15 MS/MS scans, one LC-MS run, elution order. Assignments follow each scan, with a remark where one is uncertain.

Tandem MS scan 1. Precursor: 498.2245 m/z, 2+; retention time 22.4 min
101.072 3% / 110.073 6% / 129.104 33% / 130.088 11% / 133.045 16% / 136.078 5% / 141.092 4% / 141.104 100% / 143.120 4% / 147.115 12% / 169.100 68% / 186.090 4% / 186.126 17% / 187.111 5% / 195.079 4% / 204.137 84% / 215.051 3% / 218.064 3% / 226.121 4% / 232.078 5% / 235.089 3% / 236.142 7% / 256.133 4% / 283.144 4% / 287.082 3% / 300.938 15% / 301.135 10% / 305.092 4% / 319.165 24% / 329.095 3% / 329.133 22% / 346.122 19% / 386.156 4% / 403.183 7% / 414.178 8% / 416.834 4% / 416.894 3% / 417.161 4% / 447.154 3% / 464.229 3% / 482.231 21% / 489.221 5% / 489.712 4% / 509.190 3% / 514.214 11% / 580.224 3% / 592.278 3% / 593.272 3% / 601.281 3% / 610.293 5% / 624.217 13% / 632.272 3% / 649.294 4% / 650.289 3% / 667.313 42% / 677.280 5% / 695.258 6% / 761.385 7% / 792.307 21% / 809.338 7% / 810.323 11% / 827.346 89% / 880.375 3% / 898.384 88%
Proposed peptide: PAC[Carbamidomethyl]GQYDGK [very high, 99%]
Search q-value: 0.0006
Fragment matches: 101.07 [imm Q], 129.10 [y1-H2O], 130.09 [y1-NH3], 133.05 [imm C(cam)], 136.08 [imm Y], 141.10 [a2], 147.12 [y1], 169.10 [b2], 186.09 [GQ internal], 186.13 [y2-H2O], 187.11 [y2-NH3], 204.14 [y2], 218.06 [C[Carbamidomethyl]G internal], 232.08 [AC[Carbamidomethyl] internal], 301.14 [a3], 319.17 [y3], 329.13 [b3], 346.12 [C[Carbamidomethyl]GQ internal], 386.16 [b4], 414.18 [y7++], 417.16 [AC[Carbamidomethyl]GQ internal], 482.23 [y4], 489.22 [p-H2O++], 489.71 [p-NH3++], 509.19 [C[Carbamidomethyl]GQY internal], 514.21 [b5], 592.28 [y5-H2O], 610.29 [y5], 650.29 [y6-NH3], 667.31 [y6], 677.28 [b6], 792.31 [b7], 809.34 [y7-H2O], 810.32 [y7-NH3], 827.35 [y7], 880.38 [y8-H2O], 898.38 [y8]

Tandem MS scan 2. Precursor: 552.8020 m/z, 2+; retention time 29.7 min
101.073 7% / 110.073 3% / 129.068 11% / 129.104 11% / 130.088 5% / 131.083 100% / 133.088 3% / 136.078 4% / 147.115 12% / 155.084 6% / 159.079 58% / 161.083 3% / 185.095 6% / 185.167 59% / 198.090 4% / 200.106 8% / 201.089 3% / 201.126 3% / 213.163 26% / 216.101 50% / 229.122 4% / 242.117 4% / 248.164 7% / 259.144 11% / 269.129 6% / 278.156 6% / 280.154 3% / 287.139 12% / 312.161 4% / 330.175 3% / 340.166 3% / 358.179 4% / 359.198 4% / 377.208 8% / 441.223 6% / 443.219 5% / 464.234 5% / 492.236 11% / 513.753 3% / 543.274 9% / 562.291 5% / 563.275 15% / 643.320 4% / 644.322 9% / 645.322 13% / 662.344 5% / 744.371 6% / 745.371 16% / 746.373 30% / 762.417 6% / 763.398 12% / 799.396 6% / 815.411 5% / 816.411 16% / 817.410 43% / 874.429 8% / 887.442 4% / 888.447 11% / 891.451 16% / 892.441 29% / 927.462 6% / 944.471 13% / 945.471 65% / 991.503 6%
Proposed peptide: IVETVAN[Deamidated]ETK [very high, 99%]
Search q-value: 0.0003; Organism: Carnobacterium maltaromaticum
Fragment matches: 129.10 [y1-H2O], 130.09 [y1-NH3], 147.12 [y1], 185.17 [a2], 213.16 [b2], 248.16 [y2], 359.20 [y3-H2O], 377.21 [y3], 492.24 [y4], 563.28 [y5], 645.32 [y6-NH3], 662.34 [y6], 746.37 [y7-NH3], 763.40 [y7], 874.43 [y8-H2O], 892.44 [y8], 991.50 [y9]

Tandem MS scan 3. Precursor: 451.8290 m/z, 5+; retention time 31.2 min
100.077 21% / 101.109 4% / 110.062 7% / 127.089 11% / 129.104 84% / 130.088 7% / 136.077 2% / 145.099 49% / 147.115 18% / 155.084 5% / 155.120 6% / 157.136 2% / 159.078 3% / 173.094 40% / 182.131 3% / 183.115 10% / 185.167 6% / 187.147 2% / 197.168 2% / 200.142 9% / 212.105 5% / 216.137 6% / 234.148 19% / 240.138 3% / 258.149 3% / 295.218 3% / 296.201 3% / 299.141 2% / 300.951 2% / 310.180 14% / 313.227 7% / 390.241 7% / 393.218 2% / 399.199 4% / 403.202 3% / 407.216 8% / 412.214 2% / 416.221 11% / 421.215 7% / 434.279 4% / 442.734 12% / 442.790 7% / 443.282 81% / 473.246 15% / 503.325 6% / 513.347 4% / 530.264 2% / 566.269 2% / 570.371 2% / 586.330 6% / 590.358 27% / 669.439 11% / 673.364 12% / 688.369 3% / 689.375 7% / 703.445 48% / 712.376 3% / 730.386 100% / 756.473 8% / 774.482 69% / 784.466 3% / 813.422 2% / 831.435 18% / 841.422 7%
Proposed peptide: WATHGIPSVNNAHPHQSTSGR isolated at M+1 [very low, 35%]
Fragment matches: 530.26 [y15+++]

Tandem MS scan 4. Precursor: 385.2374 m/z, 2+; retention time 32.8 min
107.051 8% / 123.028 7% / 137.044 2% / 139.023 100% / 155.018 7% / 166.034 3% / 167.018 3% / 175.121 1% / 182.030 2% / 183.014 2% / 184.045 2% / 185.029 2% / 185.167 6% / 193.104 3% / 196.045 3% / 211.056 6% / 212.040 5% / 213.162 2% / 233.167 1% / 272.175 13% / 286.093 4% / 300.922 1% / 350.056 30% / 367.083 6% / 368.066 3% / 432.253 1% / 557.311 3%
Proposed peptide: unknown

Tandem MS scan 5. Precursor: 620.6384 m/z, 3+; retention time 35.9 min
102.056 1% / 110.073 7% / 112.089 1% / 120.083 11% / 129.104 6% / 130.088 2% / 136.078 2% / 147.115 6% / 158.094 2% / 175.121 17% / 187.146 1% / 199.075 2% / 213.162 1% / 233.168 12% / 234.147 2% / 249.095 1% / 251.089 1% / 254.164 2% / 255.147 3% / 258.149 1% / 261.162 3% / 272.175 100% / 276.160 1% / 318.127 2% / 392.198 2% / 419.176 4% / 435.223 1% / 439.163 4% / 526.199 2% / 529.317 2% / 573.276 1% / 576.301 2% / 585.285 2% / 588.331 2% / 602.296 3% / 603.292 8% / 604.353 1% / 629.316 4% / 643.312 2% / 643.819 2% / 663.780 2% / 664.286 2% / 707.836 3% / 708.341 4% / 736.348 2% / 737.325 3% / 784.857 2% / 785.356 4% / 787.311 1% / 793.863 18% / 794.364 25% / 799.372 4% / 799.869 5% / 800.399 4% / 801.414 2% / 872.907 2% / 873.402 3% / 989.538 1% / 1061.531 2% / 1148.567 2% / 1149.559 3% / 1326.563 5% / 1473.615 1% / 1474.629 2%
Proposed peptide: LFGGGRPDFNSHEGDPR isolated at M+2 [very high, 99%]
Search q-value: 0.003; Organism: Carnobacterium maltaromaticum
Fragment matches: 102.06 [imm E], 110.07 [imm H], 112.09 [imm R-NH3], 120.08 [imm F], 158.09 [y1-NH3], 175.12 [y1], 233.17 [a2], 254.16 [y2-H2O], 255.15 [y2-NH3], 261.16 [b2], 272.18 [y2], 392.20 [b8-NH3++], 439.16 [HEGD internal], 573.28 [y5], 588.33 [b6], 643.31 [b12++], 643.82 [b12++ iso1], 707.84 [b13++], 708.34 [b13++ iso1], 736.35 [b14++], 784.86 [b15-H2O++], 785.36 [b15-NH3++], 793.86 [b15++], 794.36 [b15++ iso1], 799.37 [y15++], 799.87 [y15++ iso1], 872.91 [y16++], 873.40 [y16++ iso1], 1061.53 [b10], 1148.57 [b11]

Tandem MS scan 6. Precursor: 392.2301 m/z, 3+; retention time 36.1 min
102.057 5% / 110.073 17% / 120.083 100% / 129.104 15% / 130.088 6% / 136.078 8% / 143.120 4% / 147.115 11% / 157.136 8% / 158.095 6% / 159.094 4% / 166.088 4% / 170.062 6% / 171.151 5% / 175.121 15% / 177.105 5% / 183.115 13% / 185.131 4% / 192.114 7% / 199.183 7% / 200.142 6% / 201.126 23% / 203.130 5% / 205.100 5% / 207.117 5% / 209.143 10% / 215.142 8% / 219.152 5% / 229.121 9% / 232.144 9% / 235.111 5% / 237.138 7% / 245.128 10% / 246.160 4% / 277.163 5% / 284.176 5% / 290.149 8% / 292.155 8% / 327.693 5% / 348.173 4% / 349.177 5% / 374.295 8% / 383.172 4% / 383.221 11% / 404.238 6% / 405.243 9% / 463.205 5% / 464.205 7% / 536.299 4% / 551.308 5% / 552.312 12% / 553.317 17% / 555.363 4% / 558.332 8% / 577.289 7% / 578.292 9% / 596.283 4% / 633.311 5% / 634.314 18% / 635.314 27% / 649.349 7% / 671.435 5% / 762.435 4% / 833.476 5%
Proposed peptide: VEIALN[Deamidated]HIHK [high, 85%]
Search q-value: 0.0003; Organism: Carnobacterium maltaromaticum
Fragment matches: 102.06 [imm E], 110.07 [imm H], 129.10 [y1-H2O], 130.09 [y1-NH3], 147.12 [y1], 201.13 [a2], 229.12 [b2], 284.18 [y2], 649.35 [y5], 762.44 [y6], 833.48 [y7]

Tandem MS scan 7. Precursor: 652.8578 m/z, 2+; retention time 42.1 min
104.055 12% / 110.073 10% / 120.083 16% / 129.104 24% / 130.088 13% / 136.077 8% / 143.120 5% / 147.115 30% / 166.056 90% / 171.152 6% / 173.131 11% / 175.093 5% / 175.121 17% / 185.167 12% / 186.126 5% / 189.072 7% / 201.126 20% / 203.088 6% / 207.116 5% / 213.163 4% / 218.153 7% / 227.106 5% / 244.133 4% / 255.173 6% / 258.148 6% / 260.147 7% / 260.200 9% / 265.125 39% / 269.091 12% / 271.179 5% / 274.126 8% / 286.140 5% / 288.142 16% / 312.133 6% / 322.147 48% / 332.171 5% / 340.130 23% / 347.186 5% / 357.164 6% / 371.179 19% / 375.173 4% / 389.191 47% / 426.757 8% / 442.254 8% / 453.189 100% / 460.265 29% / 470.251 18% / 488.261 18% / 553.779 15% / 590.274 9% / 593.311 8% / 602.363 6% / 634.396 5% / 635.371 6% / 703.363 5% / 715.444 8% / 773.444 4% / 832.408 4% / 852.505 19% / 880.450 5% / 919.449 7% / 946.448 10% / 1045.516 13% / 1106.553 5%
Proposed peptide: N[Ammonia-loss]GNAIHIENVIK [very low, 35%]; alternatively NGN[Ammonia-loss]AIHIENVIK [very low, 35%]
The fragments leave the site open.
Fragment matches (top candidate): 110.07 [imm H], 129.10 [y1-H2O], 130.09 [y1-NH3], 147.12 [y1], 260.20 [y2], 269.09 [b3], 312.13 [a4], 340.13 [b4], 426.76 [y7++], 590.27 [b6], 602.36 [y5], 703.36 [b7], 715.44 [y6], 832.41 [b8], 852.51 [y7], 946.45 [b9], 1045.52 [b10]

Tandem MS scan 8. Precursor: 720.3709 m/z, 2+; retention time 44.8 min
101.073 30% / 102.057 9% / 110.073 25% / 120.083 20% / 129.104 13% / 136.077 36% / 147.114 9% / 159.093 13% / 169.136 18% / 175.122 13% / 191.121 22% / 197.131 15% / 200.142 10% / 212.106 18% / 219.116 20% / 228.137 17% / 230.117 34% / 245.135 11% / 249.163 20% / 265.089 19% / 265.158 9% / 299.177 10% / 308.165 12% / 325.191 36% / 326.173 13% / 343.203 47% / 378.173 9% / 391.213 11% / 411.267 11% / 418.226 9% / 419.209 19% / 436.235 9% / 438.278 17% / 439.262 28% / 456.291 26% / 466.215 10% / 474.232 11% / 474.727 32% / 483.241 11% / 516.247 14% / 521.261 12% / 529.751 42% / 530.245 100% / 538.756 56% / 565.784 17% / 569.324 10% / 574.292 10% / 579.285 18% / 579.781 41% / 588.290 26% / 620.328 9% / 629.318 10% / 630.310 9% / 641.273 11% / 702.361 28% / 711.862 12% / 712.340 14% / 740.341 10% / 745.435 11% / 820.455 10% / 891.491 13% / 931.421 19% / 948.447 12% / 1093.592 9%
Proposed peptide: QGIHPDYHQVVF [low, 45%]
Fragment matches: 101.07 [a1], 110.07 [imm H], 120.08 [imm F], 136.08 [imm Y], 200.14 [QV-CO internal], 228.14 [QV internal], 265.16 [y2], 299.18 [b3], 418.23 [b4-H2O], 419.21 [b4-NH3], 436.24 [b4], 466.22 [b8-NH3++], 474.73 [b8++], 529.75 [b9-H2O++], 530.25 [b9-NH3++], 538.76 [b9++], 579.29 [b10-H2O++], 579.78 [b10-NH3++], 588.29 [b10++], 629.32 [b11-NH3++], 630.31 [b6-H2O], 641.27 [PDYHQ internal], 711.86 [p-NH3++], 740.34 [PDYHQV internal], 931.42 [b8-NH3], 948.45 [b8]

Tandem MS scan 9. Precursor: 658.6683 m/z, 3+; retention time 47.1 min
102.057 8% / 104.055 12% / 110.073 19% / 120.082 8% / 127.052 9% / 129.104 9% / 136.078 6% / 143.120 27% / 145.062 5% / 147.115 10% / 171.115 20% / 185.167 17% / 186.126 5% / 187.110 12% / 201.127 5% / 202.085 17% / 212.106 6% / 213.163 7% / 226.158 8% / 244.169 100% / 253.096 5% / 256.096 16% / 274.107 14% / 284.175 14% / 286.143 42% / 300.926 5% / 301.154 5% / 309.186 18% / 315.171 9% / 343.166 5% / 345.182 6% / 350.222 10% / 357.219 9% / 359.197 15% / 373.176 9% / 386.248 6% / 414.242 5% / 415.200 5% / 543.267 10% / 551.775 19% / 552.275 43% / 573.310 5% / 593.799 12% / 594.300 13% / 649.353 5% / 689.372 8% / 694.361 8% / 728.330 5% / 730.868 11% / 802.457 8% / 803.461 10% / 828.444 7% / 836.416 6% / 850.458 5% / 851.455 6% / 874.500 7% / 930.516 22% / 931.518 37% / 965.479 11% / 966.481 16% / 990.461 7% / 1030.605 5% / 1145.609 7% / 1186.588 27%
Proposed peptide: GSEVISNVPVYVDVDHDK isolated at M+2 [moderate, 65%]; alternatively GSEVISN[Deamidated]VPVYVDVDHDK isolated at M+1 [very low, 25%]
The 1 Da shift has two readings: isotope or deamidation.
Organism: Carnobacterium maltaromaticum
Fragment matches (top candidate): 102.06 [imm E], 110.07 [imm H], 127.05 [b2-H2O], 129.10 [y1-H2O], 136.08 [imm Y], 145.06 [b2], 147.12 [y1], 256.10 [b3-H2O], 274.11 [b3], 345.18 [a4], 373.18 [b4], 593.80 [y10++], 594.30 [y10++ iso1], 728.33 [y6], 990.46 [y8], 1186.59 [y10]

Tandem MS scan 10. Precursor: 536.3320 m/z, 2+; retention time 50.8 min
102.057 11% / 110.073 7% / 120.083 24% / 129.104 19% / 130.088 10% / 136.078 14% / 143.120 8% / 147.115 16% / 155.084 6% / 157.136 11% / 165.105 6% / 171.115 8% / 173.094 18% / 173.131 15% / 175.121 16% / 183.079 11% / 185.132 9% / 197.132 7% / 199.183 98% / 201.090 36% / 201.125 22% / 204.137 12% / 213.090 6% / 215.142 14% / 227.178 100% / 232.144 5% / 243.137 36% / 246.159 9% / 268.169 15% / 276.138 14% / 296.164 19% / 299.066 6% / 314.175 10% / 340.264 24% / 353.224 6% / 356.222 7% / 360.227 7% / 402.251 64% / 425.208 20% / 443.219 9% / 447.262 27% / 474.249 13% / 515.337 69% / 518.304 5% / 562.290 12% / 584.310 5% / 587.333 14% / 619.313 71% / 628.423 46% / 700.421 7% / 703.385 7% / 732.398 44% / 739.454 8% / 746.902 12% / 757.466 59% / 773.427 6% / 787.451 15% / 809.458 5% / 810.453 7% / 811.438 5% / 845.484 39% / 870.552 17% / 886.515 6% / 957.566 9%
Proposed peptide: IGLSLLANNR isolated at M+1 [high, 90%]
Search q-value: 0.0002; Organism: Carnobacterium maltaromaticum
Fragment matches: 143.12 [a2], 171.12 [b2], 175.12 [y1], 353.22 [b4-H2O], 474.25 [y4], 587.33 [y5], 700.42 [y6], 787.45 [y7], 957.57 [y9]

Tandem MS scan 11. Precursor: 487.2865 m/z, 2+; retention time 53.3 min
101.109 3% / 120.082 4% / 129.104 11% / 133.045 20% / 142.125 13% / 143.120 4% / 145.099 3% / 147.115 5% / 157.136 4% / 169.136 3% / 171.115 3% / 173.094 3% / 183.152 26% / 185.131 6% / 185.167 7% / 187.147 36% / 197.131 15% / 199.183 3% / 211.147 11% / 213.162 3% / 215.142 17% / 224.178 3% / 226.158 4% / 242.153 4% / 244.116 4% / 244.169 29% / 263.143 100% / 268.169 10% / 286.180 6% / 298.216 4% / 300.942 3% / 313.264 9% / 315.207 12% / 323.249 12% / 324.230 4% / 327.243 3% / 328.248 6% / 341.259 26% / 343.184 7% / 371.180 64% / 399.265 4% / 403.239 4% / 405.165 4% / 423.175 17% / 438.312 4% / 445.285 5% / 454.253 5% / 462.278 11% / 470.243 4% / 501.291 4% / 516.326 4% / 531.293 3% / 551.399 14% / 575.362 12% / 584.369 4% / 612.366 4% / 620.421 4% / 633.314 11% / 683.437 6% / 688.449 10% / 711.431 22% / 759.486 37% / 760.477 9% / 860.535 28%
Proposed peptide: KIVPLC[Carbamidomethyl]PF [high, 95%]
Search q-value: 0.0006; Organism: Carnobacterium maltaromaticum
Fragment matches: 101.11 [a1], 120.08 [imm F], 133.05 [imm C(cam)], 211.15 [b4-NH3++], 224.18 [b2-H2O], 263.14 [y2], 313.26 [a3], 323.25 [b3-H2O], 324.23 [b3-NH3], 341.26 [b3], 371.18 [PLC[Carbamidomethyl] internal], 405.17 [y3-H2O], 423.18 [y3], 438.31 [b4], 551.40 [b5], 633.31 [y5], 683.44 [a6], 711.43 [b6]

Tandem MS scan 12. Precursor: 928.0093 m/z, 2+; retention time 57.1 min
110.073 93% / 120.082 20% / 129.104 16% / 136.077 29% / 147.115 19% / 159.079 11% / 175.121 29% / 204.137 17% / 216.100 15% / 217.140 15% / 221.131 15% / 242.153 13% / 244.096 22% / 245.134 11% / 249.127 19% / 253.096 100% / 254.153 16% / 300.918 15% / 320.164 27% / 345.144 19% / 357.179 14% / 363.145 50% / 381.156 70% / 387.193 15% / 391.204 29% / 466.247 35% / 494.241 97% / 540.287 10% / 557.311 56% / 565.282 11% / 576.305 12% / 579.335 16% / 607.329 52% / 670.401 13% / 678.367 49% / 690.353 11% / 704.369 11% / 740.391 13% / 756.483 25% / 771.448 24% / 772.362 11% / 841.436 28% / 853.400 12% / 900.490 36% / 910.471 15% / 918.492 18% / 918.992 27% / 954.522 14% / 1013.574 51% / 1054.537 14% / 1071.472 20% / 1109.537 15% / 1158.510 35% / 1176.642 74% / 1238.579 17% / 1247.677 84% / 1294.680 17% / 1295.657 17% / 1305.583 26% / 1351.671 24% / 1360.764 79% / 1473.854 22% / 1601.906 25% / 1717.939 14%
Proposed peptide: HDQILAYIETLPVGER isolated at M+1 [very high, 99%]
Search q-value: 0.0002; Organism: Carnobacterium maltaromaticum
Fragment matches: 110.07 [imm H], 136.08 [imm Y], 175.12 [y1], 216.10 [DQ-CO internal], 242.15 [QI internal], 244.10 [DQ internal], 253.10 [b2], 254.15 [PVG internal], 357.18 [DQI internal], 363.15 [b3-H2O], 381.16 [b3], 466.25 [a4], 494.24 [b4], 540.29 [y5-NH3], 557.31 [y5], 579.34 [a5], 607.33 [b5], 670.40 [y6], 678.37 [b6], 771.45 [y7], 841.44 [b7], 900.49 [y8], 918.49 [p-H2O++], 918.99 [p-NH3++], 954.52 [b8], 1013.57 [y9], 1176.64 [y10], 1247.68 [y11], 1360.76 [y12], 1473.85 [y13], 1601.91 [y14]

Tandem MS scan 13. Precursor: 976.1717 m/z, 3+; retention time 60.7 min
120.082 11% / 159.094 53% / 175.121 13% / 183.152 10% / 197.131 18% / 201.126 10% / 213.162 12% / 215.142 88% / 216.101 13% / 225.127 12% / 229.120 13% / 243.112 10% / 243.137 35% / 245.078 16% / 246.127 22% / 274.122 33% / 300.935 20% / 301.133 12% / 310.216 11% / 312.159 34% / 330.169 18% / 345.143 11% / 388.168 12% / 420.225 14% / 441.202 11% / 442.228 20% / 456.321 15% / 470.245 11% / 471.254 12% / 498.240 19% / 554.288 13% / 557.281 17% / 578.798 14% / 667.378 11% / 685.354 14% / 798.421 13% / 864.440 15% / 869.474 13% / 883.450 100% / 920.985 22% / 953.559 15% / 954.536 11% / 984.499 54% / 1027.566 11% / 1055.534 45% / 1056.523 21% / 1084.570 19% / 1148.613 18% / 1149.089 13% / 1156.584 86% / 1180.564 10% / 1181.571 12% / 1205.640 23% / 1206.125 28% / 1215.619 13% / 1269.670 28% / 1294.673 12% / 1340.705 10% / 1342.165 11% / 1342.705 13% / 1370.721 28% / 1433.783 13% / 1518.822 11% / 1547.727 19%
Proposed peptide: EISWNQDVLLDELTITATPTQHSTGR isolated at M+1 [high, 90%]; alternatively EISWN[Deamidated]QDVLLDELTITATPTQHSTGR [very low, 5%]
The 1 Da shift has two readings: isotope or deamidation.
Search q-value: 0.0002; Organism: Carnobacterium maltaromaticum
Fragment matches (top candidate): 159.09 [imm W], 175.12 [y1], 201.13 [IS internal], 213.16 [VL internal], 215.14 [a2], 225.13 [b2-H2O], 229.12 [LD internal], 243.11 [NQ internal], 243.14 [b2], 245.08 [DE internal], 246.13 [SW-CO internal], 274.12 [SW internal], 301.13 [WN internal], 312.16 [b3-H2O], 330.17 [b3], 388.17 [SWN internal], 420.23 [y4], 442.23 [y8++], 471.25 [LLDE internal], 498.24 [b4-H2O], 557.28 [y5], 578.80 [y11++], 685.35 [y6], 798.42 [y15-NH3++], 864.44 [y16++], 883.45 [y8], 920.99 [y17++], 984.50 [y9], 1055.53 [y10], 1084.57 [y20++], 1148.61 [y21++], 1156.58 [y11], 1205.64 [y22++], 1269.67 [y12], 1370.72 [y13]

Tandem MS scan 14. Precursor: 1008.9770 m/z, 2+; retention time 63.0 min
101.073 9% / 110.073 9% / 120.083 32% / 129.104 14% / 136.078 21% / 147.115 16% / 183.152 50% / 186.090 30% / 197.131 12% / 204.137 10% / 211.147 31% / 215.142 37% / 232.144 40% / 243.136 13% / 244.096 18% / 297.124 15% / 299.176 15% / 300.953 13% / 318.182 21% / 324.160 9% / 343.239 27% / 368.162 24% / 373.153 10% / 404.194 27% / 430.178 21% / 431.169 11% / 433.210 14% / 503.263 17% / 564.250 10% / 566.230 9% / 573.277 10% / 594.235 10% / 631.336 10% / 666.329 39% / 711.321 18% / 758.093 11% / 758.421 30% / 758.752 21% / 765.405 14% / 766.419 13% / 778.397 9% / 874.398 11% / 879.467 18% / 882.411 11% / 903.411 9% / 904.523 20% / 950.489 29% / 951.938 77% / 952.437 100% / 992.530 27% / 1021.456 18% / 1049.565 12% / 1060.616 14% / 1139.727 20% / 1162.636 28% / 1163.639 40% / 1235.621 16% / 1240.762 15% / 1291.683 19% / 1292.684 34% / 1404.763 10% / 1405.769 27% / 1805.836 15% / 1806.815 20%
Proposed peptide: LPPEGQEMIFYFMDNGK isolated at M+1 [very high, 99%]
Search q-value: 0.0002; Organism: Carnobacterium maltaromaticum
Fragment matches: 101.07 [imm Q], 120.08 [imm F], 129.10 [y1-H2O], 136.08 [imm Y], 147.12 [y1], 183.15 [a2], 204.14 [y2], 211.15 [b2], 318.18 [y3], 324.16 [PPE internal], 433.21 [y4], 564.25 [y5], 711.32 [y6], 874.40 [y7], 882.41 [b8], 903.41 [y15++], 951.94 [y16++], 952.44 [y16++ iso1], 1021.46 [y8]

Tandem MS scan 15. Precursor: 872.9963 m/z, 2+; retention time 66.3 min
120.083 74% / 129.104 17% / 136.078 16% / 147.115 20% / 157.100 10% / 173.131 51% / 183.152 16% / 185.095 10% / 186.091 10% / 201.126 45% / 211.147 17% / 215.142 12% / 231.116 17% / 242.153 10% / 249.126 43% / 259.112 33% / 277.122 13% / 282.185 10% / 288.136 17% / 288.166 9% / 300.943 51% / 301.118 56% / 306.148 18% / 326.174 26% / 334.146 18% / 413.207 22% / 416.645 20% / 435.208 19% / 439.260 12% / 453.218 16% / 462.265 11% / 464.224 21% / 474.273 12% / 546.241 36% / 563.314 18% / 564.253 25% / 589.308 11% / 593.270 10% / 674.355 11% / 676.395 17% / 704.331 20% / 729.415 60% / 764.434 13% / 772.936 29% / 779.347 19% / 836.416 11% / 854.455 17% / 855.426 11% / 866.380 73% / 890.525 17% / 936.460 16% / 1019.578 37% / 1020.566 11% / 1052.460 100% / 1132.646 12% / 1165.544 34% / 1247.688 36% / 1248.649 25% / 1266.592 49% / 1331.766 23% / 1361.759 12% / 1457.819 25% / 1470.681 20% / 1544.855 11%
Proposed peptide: TVSPLDIETIITSVEK [moderate, 75%]
Fragment matches: 129.10 [y1-H2O], 147.12 [y1], 173.13 [a2], 201.13 [b2], 326.17 [PLD internal], 413.21 [SPLD internal], 439.26 [PLDI internal], 462.27 [y4], 563.31 [y5], 676.40 [y6], 729.42 [y13++], 764.43 [y14-NH3++], 772.94 [y14++], 890.53 [y8], 1019.58 [y9], 1132.65 [y10], 1247.69 [y11], 1457.82 [y13], 1544.86 [y14]

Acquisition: Conditions of this sample: material: bacterial cells; medium: meat simulation medium; time: exponential growth phase. The proteins were cleaved with trypsin. Acquisition: HCD on Q Exactive HF-X.